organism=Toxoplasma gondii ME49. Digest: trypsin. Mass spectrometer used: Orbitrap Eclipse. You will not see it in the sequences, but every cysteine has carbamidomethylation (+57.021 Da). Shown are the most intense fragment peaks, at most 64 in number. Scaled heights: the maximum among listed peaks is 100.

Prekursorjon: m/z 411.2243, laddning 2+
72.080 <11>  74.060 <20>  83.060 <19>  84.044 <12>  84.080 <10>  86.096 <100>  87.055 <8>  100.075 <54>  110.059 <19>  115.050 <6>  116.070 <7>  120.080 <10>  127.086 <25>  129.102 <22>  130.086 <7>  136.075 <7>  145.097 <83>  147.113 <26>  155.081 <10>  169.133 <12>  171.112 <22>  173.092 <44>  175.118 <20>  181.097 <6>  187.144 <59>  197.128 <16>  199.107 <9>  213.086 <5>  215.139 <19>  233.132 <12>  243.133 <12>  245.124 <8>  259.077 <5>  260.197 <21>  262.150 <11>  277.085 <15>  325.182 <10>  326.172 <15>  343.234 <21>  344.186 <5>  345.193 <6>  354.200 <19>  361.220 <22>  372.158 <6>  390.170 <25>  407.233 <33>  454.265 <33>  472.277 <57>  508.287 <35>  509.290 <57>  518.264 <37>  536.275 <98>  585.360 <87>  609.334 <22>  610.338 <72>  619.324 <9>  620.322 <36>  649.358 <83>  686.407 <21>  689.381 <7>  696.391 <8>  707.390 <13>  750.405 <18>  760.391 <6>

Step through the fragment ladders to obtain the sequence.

Charge 2+ and m/z 411.2243 put the neutral mass of the precursor at 820.434 Da.

y ions in order from the C-terminus, measured from water plus a proton (19.018):
y1 147.113: +128.095 = K
y2 260.197: +113.084 = L/I
y3 407.233: +147.036 = M(+15.99)
y4 536.275: +129.042 = E
y5 649.358: +113.083 = L/I
y6 750.405: +101.047 = T
Last y -> MH+ (whole peptide): 71.04 = A

ATIEM(+15.99)LK, calculated mass 820.436 Da, is the peptide that was matched. Telling L from I takes more than these masses.

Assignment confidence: 99%
Peaks accounted for: imm(L/I) 86.096, y4 536.275, y5-CH4SO 585.360, a2 145.097, y5 649.358, y4-CH4SO 472.277, b2 173.092, y4-H2O 518.264, y3 407.233, y1 147.113, int. IEM(+15.99) 390.170, y1-H2O 129.102, y3-CH4SO 343.234, y6-CH4SO 686.407, y2 260.197, imm(T) 74.060, y6 750.405, imm(E-H2O) 84.044, imm(K-NH3) 84.080, b2-H2O 155.081, y5++ 325.182, y1-NH3 130.086, int. IEM(+15.99)-H2O 372.158